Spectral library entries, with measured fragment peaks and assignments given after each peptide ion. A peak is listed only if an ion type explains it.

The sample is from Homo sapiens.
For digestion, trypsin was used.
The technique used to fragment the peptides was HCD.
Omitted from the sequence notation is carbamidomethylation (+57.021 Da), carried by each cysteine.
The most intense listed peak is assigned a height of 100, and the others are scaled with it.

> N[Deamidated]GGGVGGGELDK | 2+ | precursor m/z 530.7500
```
Masse 675.328 Int. 100 <y7>
Masse 287.098 Int. 44 <b4>
Masse 262.139 Int. 18 <y2>
Masse 173.055 Int. 17 <b2>
Masse 129.102 Int. 16 <y1-H2O>
Masse 230.076 Int. 15 <b3>
Masse 618.307 Int. 14 <y6>
Masse 375.222 Int. 13 <y3>
Masse 774.397 Int. 12 <y8>
Masse 831.417 Int. 10 <y9>
Masse 301.113 Int. 10 <GGGE internal>
Masse 147.112 Int. 9 <y1>
Masse 102.055 Int. 9 <imm(E)>
Masse 145.060 Int. 7 <a2>
Masse 187.071 Int. 7 <GE internal>
Masse 888.439 Int. 6 <y10>
Masse 269.087 Int. 6 <b4-H2O>
Masse 130.086 Int. 6 <y1-NH3>
Masse 561.286 Int. 5 <y5>
Masse 244.092 Int. 4 <GGE internal>
Masse 259.104 Int. 4 <a4>
Masse 657.316 Int. 4 <y7-H2O>
Masse 172.071 Int. 3 <GGG internal>
```
Reliability: near certain

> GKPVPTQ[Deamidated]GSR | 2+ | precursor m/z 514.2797
```
Masse 646.315 Int. 100 <y6>
Masse 169.134 Int. 54 <PV-CO internal>
Masse 842.437 Int. 50 <y8>
Masse 197.129 Int. 20 <PV internal>
Masse 186.124 Int. 20 <b2>
Masse 323.662 Int. 13 <y6^2+>
Masse 448.215 Int. 9 <y4>
Masse 745.384 Int. 9 <y7>
Masse 319.172 Int. 8 <y3>
Masse 365.218 Int. 7 <b4-NH3>
Masse 549.262 Int. 6 <y5>
Masse 175.119 Int. 6 <y1>
Masse 169.097 Int. 6 <b2-NH3>
Masse 629.289 Int. 5 <y6-NH3>
Masse 628.303 Int. 4 <y6-H2O>
Masse 382.245 Int. 3 <b4>
Masse 283.176 Int. 3 <b3>
Masse 266.150 Int. 2 <b3-NH3>
Masse 171.113 Int. 2 <PT-CO internal>
Masse 199.107 Int. 2 <PT internal>
Masse 354.251 Int. 2 <a4>
Masse 430.202 Int. 2 <y4-H2O>
Masse 824.428 Int. 2 <y8-H2O>
Masse 325.223 Int. 2 <KPV internal>
Masse 187.071 Int. 1 <Q[Deamidated]G internal>
Masse 265.165 Int. 1 <b3-H2O>
Masse 825.409 Int. 1 <y8-NH3>
```
Reliability: near certain